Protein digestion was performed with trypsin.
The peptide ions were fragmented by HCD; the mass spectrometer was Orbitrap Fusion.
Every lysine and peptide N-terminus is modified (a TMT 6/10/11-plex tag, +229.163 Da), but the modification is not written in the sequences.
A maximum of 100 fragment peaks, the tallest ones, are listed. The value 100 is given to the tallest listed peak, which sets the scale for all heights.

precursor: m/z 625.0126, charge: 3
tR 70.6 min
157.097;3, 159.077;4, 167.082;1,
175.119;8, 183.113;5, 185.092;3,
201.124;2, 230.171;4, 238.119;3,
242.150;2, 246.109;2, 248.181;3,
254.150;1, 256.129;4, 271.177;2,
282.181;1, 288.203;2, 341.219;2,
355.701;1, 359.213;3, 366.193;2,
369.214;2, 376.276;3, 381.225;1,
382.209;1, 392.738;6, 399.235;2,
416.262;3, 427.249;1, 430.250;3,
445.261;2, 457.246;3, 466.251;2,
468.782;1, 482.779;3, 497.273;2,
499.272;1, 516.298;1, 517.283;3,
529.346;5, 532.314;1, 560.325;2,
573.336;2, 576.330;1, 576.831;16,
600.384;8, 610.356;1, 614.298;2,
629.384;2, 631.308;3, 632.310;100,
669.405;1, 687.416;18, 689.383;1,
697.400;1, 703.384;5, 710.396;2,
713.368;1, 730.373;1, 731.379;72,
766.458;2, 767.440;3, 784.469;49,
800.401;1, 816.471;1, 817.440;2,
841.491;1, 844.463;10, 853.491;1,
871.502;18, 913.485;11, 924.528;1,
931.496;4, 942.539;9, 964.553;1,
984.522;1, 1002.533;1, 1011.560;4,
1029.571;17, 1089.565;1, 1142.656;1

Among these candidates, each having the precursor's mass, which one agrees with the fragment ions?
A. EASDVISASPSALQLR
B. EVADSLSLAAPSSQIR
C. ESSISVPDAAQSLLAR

Choose A, EASDVISASPSALQLR. Series b and y, matched ions: 21 for A, 10 for B and 3 for C.

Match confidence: 99%
Fragment ions: internal SP-CO = 157.10, internal AS = 159.08, internal SP-H2O = 167.08, y1 = 175.12, internal IS-H2O = 183.11, internal SP = 185.09, internal IS = 201.12, tag ion = 230.17, internal ASP-H2O = 238.12, internal LQ = 242.15, internal SAS = 246.11, internal ASP = 256.13, y2-NH3 = 271.18, y2 = 288.20, b1 = 359.21, internal PSAL = 369.21, y7²⁺ = 392.74, y3-NH3 = 399.24, y3 = 416.26, y8-H2O²⁺ = 427.25, b2 = 430.25, internal PSALQ = 497.27, b3-H2O = 499.27, b3 = 517.28, y4 = 529.35, y5 = 600.38, internal PSALQL = 610.36, b4-H2O = 614.30, b4 = 632.31, y6-H2O = 669.41, y6 = 687.42, a5 = 703.38, b5-H2O = 713.37, b5 = 731.38, y7-H2O = 766.46, y7-NH3 = 767.44, y7 = 784.47, a6 = 816.47, b6 = 844.46, y8-H2O = 853.49, y8 = 871.50, b7-H2O = 913.49, y9-H2O = 924.53, b7 = 931.50, y9 = 942.54, b8-H2O = 984.52, b8 = 1002.53, y10-H2O = 1011.56, y10 = 1029.57, b9 = 1089.57, y11 = 1142.66